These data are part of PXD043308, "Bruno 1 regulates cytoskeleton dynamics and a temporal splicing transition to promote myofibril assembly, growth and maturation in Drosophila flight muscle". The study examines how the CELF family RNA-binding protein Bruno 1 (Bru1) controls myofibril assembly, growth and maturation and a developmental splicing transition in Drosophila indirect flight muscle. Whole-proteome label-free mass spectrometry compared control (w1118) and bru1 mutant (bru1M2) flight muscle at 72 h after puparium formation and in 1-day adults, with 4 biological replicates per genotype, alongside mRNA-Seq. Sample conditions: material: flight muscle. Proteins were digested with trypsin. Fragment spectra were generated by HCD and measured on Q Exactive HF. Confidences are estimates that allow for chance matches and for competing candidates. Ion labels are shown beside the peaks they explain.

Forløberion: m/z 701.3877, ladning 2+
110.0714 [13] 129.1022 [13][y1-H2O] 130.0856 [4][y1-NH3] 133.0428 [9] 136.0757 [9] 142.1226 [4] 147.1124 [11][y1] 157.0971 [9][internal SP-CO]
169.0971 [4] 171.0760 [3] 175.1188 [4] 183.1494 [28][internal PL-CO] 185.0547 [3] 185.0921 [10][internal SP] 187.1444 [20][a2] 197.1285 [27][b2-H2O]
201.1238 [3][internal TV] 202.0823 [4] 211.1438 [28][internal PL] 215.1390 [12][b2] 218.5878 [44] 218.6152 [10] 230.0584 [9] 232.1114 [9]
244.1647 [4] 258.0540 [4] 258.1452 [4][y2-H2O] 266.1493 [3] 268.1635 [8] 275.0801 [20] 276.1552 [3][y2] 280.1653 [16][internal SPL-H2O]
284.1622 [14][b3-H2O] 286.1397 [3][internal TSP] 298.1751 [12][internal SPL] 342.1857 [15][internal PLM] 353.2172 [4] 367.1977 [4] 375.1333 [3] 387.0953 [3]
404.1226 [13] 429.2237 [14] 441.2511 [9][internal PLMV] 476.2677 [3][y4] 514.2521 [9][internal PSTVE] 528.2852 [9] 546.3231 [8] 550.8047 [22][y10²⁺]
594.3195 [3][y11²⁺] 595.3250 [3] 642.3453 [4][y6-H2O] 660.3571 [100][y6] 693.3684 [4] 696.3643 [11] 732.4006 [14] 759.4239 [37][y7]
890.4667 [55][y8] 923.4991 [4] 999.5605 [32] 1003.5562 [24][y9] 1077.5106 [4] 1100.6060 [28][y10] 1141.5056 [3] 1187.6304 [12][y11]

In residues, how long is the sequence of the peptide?
Residues: 13.

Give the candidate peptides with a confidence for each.
ITSPLMVPSTVEK (confidence 99%)
Another precursor seems to contribute: C(+57.02)NEPAVWSQLAK, charge 2, m/z 701.84; its peaks: b2 (275.0801) | b3 (404.1226) | y5 (546.3231) | y6 (732.4006) | y9 (999.5605)